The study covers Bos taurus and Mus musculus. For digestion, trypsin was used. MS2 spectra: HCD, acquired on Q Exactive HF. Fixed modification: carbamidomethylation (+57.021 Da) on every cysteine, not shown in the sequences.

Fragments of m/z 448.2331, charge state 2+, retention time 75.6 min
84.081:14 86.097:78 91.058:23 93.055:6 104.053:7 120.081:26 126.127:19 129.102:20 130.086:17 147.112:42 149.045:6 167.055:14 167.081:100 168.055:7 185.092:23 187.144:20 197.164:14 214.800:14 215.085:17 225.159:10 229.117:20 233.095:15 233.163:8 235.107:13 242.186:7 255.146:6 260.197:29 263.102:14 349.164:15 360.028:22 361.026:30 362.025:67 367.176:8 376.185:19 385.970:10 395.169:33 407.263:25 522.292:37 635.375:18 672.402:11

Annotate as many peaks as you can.
147.112 (y1 +K) | 260.197 (y2 +L) | 407.263 (y3 +F) | 522.292 (y4 +D) | 635.375 (y5 +L) | 129.102 (y1-H2O) | 130.086 (y1-NH3) | 242.186 (y2-H2O) | 233.095 (a2) | 376.185 (int. LDF) | 84.081 (imm(K-NH3)) | 86.097 (imm(L/I)) | 104.053 (imm(M)) | 120.081 (imm(F))

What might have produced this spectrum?
EMLDFLK
Match probability: 98%

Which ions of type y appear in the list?
y1, y2, y3, y4 and y5.

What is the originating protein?
Retinal-specific phospholipid-transporting ATPase ABCA4 (Abca4, O35600, Mus musculus), residues 1600 to 1606; it is shared, with other genes numbering 1.

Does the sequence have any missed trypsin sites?
Zero.